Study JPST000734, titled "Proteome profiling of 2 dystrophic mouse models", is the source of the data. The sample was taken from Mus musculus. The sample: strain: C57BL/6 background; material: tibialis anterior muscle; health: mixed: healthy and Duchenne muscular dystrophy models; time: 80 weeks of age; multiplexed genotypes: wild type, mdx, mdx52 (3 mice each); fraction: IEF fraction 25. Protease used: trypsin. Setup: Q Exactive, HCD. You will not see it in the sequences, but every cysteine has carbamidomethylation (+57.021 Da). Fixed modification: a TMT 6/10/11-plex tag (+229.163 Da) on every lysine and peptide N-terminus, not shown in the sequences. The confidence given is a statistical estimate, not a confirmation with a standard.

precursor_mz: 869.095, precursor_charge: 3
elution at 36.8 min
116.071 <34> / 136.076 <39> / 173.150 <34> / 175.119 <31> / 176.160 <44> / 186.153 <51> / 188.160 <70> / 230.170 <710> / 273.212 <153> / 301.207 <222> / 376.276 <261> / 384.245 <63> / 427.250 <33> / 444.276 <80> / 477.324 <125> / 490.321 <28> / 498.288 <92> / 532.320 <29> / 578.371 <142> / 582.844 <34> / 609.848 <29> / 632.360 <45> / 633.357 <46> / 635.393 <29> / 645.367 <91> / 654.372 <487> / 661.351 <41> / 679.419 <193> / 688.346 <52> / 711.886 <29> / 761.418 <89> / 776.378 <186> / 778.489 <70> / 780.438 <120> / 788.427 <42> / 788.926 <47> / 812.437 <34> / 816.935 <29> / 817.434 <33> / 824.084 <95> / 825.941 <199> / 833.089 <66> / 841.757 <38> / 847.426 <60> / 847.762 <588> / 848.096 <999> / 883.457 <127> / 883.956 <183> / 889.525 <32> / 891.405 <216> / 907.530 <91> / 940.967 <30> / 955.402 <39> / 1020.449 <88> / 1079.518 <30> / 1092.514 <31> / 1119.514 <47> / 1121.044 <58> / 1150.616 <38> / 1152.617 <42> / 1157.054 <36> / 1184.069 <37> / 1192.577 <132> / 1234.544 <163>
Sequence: AM(ox)NYDDEVDE(me)TREVTTTK
P(correct): 0.80
Other contenders: AM(ox)NYDDEVD(me)ETREVTTTK, probability 0.05
Protein match: Titin (Ttn, A2ASS6)
Position in protein: 33010-33027
Peak annotations, taking the likeliest candidate:
116.071 <34> [?] / 136.076 <39> [immonium Y] / 173.150 <34> [?] / 175.119 <31> [?] / 176.160 <44> [?] / 186.153 <51> [?] / 188.160 <70> [?] / 230.170 <710> [tag ion] / 273.212 <153> [a1] / 301.207 <222> [b1] / 376.276 <261> [y1] / 384.245 <63> [b2-64] / 427.250 <33> [?] / 444.276 <80> [?] / 477.324 <125> [y2] / 490.321 <28> [?] / 498.288 <92> [b3-64] / 532.320 <29> [y7^2] / 578.371 <142> [y3] / 582.844 <34> [y8^2] / 609.848 <29> [?] / 632.360 <45> [?] / 633.357 <46> [?] / 635.393 <29> [?] / 645.367 <91> [y9-18^2] / 654.372 <487> [y9^2] / 661.351 <41> [b4-64] / 679.419 <193> [y4] / 688.346 <52> [?] / 711.886 <29> [y10^2] / 761.418 <89> [y11^2] / 776.378 <186> [b5-64] / 778.489 <70> [y5] / 780.438 <120> [?] / 788.427 <42> [?] / 788.926 <47> [?] / 812.437 <34> [?] / 816.935 <29> [y12-18^2] / 817.434 <33> [y12-17^2] / 824.084 <95> [?] / 825.941 <199> [y12^2] / 833.089 <66> [?] / 841.757 <38> [?] / 847.426 <60> [?] / 847.762 <588> [parent-64^3] / 848.096 <999> [parent-64^3 13C] / 883.457 <127> [y13^2] / 883.956 <183> [y13^2 13C] / 889.525 <32> [y6-18] / 891.405 <216> [b6-64] / 907.530 <91> [y6] / 940.967 <30> [y14^2] / 955.402 <39> [b6] / 1020.449 <88> [b7-64] / 1079.518 <30> [y16^2] / 1092.514 <31> [?] / 1119.514 <47> [b8-64] / 1121.044 <58> [?] / 1150.616 <38> [?] / 1152.617 <42> [?] / 1157.054 <36> [?] / 1184.069 <37> [?] / 1192.577 <132> [?] / 1234.544 <163> [b9-64]